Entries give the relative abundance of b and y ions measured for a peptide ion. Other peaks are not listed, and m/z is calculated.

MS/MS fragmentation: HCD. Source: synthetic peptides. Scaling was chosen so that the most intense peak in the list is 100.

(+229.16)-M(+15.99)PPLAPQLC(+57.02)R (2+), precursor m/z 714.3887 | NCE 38
175.119 33 y1
335.150 5 y2
337.176 4 y5^2
372.695 1 y6^2
377.206 40 b1
448.234 3 y3
474.258 2 b2
477.763 8 y8^2
526.289 32 y9^2
673.345 32 y5
684.395 6 b4
744.382 18 y6
755.432 10 b5
857.466 8 y7
954.519 25 y8
980.544 1 b7
1051.572 100 y9

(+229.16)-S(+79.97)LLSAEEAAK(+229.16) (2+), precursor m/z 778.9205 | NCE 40
376.276 100 y1
397.169 42 b1
447.313 60 y2
518.350 61 y3
623.337 8 b3
647.393 35 y4
776.435 20 y5
847.472 20 y6
934.504 27 y7
1047.588 12 y8
1160.672 3 y9

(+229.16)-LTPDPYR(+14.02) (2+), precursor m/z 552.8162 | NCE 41
189.135 42 y1
343.254 25 b1
352.198 1 y2
444.302 25 b2
449.251 100 y3
656.382 46 b4
661.330 2 y5
762.378 2 y6

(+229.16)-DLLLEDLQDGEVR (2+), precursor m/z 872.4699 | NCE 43
175.119 46 y1
274.187 61 y2
345.197 100 b1
403.230 2 y3
458.281 60 b2
460.251 84 y4
571.365 51 b3
575.278 4 y5
684.449 22 b4
703.337 2 y6
813.492 10 b5
816.421 32 y7
928.519 34 b6
931.448 6 y8
1041.603 3 b7
1060.491 4 y9
1173.575 5 y10
1284.688 2 b9
1286.659 4 y11
1399.743 6 y12

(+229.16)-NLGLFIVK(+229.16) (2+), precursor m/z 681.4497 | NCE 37
344.213 100 b1
376.276 95 y1
457.297 51 b2
475.344 69 y2
514.319 57 b3
588.428 48 y3
627.403 68 b4
735.497 55 y4
774.471 81 b5
848.581 16 y5
887.555 55 b6
905.602 56 y6
986.624 32 b7
1018.686 25 y7

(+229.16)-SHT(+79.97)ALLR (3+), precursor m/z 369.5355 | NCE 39
175.119 100 y1
227.634 25 b2^2
288.203 40 y2
317.202 68 b1
318.141 5 b3^2
401.287 43 y3
454.261 25 b2
472.324 63 y4

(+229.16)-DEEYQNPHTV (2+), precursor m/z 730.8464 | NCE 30
110.071 5 immonium H
219.134 3 y2
345.197 9 b1
356.193 9 y3
453.246 36 y4
474.240 6 b2
567.289 4 y5
603.282 22 b3
621.783 64 b8^2
672.307 72 b9^2
766.346 16 b4
858.410 3 y7
894.404 33 b5
1008.447 100 b6
1116.496 3 y9